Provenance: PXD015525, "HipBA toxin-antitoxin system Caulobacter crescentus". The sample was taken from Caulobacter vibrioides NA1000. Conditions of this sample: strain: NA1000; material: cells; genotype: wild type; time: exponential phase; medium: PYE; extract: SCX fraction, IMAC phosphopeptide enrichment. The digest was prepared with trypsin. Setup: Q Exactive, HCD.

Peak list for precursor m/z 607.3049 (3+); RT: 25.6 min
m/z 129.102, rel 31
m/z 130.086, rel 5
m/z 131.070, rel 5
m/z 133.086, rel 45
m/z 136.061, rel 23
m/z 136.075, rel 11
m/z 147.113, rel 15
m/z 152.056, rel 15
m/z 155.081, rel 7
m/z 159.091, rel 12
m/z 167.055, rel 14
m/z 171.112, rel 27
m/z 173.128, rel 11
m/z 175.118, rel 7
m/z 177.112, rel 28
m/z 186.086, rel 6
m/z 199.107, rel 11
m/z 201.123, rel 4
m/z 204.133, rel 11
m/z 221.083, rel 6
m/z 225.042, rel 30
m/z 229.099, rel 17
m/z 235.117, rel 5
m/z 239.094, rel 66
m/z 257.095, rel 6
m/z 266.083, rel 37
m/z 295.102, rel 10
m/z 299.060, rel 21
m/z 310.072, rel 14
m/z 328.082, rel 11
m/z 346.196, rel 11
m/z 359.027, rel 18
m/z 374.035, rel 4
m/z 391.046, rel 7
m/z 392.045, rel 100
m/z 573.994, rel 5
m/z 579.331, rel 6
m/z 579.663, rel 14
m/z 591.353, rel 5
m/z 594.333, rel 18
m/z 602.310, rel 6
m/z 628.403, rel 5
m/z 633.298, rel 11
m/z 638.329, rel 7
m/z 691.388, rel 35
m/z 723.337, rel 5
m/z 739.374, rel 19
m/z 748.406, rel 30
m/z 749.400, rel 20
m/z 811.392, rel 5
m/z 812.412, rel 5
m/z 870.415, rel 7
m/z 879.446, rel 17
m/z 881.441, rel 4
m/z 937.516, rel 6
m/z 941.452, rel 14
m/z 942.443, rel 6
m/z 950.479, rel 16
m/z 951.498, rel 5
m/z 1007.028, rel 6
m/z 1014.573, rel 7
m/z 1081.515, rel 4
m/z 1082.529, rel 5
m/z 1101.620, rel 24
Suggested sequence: TPPGWSLMAMGPPNHVK (0.99)
Modifications: none | Elemental formula: C82H126N22O21S2 | Matched intensity: 29% | Cleavages seen: 8 of 16 | Protein's organism: Caulobacter vibrioides | Precursor neutral mass: 1818.893 Da | Order not fixed by the main ion series: T1-P2, P3-L7, P13-V16
Peak annotations:
| m/z | ion |
|---|---|
| 147.113 | y1 +K |
| 594.333 | y5 |
| 691.388 | y6 +P |
| 346.196 | y6++ |
| 748.406 | y7 +G |
| 879.446 | y8 +M |
| 950.479 | y9 +A |
| 1081.515 | y10 +M |
| 811.392 | y15++ |
| 199.107 | b2 +TP |
| 739.374 | b7 |
| 870.415 | b8 +M |
| 941.452 | b9 +A |
| 129.102 | y1-H2O |
| 130.086 | y1-NH3 |
| 171.112 | a2 |
| 638.329 | int. PPGWSL |
| 159.091 | immonium W |